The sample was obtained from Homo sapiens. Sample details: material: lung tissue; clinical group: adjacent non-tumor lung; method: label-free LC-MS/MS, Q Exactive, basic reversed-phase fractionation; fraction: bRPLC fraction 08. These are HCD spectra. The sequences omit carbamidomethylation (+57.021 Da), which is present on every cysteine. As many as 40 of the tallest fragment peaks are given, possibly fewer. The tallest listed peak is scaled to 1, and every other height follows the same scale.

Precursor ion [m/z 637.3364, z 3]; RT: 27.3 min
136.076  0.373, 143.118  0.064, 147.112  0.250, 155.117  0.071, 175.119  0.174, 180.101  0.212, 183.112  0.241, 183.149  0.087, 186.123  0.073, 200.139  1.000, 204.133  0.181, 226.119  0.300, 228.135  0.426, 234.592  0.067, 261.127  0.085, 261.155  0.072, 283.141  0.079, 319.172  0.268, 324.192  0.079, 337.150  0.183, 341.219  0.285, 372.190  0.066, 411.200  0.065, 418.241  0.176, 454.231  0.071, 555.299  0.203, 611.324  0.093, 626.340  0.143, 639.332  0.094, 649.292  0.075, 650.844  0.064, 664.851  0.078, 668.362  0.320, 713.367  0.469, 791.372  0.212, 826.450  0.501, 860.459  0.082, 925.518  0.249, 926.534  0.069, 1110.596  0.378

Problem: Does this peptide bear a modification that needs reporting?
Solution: Yes, oxidation on M4.

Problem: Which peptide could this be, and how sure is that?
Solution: NLLM[Oxidation]SPQGQVLSAHVSGR, 0.99

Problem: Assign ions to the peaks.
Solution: 175.119 y1, 319.172 y3, 418.241 y4, 555.299 y5, 626.340 y6, 713.367 y7, 826.450 y8, 925.518 y9, 1110.596 y11, 668.362 y13(2+), 228.135 b2, 341.219 b3, 611.324 y12-NH3(2+), 324.192 b3-NH3, 200.139 a2, 226.119 PQ internal, 261.127 LM[Oxidation] internal, 283.141 PQG internal, 411.200 PQGQ internal

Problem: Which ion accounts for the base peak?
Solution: m/z 200.139 is a2: the first 2 residues (NL), charge 1+, minus CO.